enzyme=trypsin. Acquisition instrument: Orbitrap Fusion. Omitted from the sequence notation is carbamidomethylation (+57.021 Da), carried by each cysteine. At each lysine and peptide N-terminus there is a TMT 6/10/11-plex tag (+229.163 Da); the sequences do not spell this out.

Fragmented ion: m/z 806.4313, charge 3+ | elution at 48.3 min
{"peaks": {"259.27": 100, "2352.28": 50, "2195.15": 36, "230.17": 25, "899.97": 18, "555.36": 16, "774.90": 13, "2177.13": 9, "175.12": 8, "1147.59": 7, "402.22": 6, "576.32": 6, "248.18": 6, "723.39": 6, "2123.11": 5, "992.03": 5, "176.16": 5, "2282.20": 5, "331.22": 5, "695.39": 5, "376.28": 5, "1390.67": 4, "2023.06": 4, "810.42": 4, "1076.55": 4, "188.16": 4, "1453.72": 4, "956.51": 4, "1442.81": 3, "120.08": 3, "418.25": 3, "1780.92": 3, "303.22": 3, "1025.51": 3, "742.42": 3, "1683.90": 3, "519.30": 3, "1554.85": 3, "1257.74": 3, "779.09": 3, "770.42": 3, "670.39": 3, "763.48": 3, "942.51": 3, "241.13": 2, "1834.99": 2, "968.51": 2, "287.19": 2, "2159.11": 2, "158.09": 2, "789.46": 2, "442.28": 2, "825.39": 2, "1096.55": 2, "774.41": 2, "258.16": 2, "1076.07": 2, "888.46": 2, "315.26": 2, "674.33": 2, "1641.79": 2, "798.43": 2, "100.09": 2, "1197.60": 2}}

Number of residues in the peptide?
A total of 19 residues.

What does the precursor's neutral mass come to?
That works out to 2416.272 Da: (m/z − 1.00728) × 3.

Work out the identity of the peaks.
230.17	cleaved tag
899.97	b14^2
555.36	y5-64
175.12	y1
576.32	b4
723.39	b5
992.03	b16^2
331.22	b1
695.39	a5
2023.06	y18-64
810.42	b6
956.51	b15^2
1442.81	y12-64
120.08	F immonium
418.25	b2
1780.92	b14-18
303.22	a1
1025.51	b9
1683.90	b13
519.30	b3
1554.85	b12
1257.74	y9-64
670.39	y6-64
1834.99	y16-64
158.09	y1-17
442.28	y4-64
1096.55	b10
258.16	y2-64
1197.60	b11

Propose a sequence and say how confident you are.
TSTGFSTGGATKEDIALM[Oxidation]R
Confidence in the match: 0.99

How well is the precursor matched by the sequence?
Theory gives m/z 806.4297; the error is then +1.9 ppm.